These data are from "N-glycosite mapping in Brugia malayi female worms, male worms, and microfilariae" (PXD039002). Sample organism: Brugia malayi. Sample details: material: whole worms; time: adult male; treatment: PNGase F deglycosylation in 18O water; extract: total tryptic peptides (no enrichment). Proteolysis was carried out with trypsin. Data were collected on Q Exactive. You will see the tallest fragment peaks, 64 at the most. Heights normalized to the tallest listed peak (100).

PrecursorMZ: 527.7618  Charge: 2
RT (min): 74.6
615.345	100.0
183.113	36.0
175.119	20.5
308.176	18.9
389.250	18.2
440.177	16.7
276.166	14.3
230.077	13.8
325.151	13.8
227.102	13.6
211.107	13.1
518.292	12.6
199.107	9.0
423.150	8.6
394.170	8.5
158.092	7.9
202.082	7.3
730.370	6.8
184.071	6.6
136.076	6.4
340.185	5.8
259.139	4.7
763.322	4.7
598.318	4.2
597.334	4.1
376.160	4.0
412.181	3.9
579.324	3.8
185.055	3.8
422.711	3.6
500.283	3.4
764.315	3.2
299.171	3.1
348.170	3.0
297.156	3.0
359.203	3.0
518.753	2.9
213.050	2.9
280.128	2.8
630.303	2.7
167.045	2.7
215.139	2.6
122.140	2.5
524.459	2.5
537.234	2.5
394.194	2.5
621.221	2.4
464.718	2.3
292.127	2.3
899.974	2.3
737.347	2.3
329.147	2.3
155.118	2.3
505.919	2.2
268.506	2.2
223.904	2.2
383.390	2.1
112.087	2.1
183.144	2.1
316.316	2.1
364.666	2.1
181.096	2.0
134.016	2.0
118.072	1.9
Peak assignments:
615.345  y5
183.113  a2
175.119  y1
308.176  y5(2+)
389.250  y3
440.177  b4
276.166  y2
230.077  internal ND
325.151  b3
227.102  internal PE
211.107  b2
518.292  y4
199.107  internal PE-CO
423.150  b4-NH3
158.092  y1-NH3
202.082  internal ND-CO
730.370  y6
340.185  internal PEL
259.139  y2-NH3
598.318  y5-NH3
597.334  y5-H2O
412.181  a4
422.711  y7(2+)
500.283  y4-H2O
299.171  y5-H2O(2+)
297.156  a3
518.753  prec-H2O(2+)
215.139  internal LT
537.234  b5
329.147  internal VND
112.087  Imm-R-NH3
Rank 1: [-17.0265]-QVNDPELTR
Estimated probability: 99%
Molecular formula: C44H71N13O17
Precursor error: -0.0 ppm
Share of listed intensity explained: 79%